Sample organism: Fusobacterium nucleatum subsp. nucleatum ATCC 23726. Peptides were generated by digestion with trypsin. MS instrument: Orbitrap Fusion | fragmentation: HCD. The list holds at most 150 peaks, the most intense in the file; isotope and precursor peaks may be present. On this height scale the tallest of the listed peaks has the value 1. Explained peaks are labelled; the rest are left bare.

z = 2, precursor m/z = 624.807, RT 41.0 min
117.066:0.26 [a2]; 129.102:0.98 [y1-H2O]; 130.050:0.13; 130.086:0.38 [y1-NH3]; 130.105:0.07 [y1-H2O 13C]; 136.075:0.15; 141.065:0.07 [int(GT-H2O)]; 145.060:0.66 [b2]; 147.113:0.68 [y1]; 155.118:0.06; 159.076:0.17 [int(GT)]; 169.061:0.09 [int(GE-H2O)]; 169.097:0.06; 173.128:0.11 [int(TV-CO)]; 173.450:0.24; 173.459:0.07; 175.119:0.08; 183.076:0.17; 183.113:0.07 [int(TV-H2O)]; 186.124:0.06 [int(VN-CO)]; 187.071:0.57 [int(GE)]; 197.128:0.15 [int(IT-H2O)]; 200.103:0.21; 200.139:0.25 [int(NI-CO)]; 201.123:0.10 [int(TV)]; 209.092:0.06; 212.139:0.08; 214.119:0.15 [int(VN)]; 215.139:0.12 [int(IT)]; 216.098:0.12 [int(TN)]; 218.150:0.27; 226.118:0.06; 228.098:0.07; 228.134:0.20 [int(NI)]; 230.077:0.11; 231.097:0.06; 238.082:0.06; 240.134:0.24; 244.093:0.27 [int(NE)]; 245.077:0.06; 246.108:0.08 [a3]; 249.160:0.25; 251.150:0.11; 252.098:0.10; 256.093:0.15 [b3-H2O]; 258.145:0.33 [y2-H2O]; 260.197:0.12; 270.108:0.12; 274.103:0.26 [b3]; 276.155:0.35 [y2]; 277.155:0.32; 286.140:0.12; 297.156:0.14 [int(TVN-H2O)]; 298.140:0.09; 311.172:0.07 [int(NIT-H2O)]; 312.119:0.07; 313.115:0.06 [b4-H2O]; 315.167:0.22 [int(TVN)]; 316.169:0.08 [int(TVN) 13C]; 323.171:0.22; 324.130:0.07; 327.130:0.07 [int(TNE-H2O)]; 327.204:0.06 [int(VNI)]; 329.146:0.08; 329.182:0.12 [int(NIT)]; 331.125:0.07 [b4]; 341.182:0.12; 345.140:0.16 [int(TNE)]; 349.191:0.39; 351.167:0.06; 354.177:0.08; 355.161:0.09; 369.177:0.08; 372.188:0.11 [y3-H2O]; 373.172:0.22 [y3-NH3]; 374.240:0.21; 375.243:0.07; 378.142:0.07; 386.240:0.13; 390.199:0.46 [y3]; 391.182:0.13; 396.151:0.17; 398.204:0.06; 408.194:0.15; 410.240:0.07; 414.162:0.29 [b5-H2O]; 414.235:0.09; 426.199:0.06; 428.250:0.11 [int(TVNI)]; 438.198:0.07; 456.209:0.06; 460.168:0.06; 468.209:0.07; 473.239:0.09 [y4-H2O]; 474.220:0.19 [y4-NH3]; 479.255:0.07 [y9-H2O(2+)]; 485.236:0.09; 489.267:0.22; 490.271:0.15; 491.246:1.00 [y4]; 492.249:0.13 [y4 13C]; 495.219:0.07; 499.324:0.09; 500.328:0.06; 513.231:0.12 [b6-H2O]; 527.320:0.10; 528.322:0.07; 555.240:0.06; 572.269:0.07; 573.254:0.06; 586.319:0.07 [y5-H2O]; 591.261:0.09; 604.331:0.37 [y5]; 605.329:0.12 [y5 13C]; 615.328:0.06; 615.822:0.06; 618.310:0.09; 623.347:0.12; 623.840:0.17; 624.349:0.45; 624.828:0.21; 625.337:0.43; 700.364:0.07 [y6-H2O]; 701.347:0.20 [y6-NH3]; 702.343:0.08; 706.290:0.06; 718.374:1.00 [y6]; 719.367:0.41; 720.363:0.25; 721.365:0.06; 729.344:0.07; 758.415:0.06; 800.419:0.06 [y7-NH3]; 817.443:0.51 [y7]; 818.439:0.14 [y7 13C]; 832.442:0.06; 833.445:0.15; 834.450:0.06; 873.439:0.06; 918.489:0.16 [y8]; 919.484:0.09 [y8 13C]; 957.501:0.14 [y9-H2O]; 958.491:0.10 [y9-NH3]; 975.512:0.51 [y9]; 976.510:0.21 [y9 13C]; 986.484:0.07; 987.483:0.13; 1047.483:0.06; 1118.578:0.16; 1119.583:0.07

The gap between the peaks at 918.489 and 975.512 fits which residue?
Peak-to-peak difference 57.023; matches glycine (G), residue mass 57.021.

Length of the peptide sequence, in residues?
Peptide length = 12 residues.

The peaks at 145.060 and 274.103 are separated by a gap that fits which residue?
The difference is 129.043, which corresponds to glutamate (E), residue mass 129.043.

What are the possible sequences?
SGEGTVNITNEK, probability 99%

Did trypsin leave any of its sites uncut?
None.

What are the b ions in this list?
b2, b3 and b4.

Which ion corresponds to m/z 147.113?
mz=147.113; ion=y1; description=the last residue (K), charge 1+